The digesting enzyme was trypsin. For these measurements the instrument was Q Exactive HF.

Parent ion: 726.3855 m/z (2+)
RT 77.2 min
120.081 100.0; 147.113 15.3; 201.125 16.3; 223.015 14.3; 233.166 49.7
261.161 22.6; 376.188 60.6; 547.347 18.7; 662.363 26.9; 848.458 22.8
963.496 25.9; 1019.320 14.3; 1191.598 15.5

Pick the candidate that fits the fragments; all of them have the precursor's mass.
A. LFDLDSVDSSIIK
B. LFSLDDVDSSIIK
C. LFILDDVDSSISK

LFDLDSVDSSIIK, labeled A. Matched b and y ions stand at 8 for A, 5 for B and 3 for C.

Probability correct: 99%
Peak annotations:
* 147.113 = y1
* 547.347 = y5
* 662.363 = y6
* 848.458 = y8
* 963.496 = y9
* 1191.598 = y11
* 261.161 = b2
* 376.188 = b3
* 233.166 = a2
* 201.125 = internal-SI
* 120.081 = Imm-F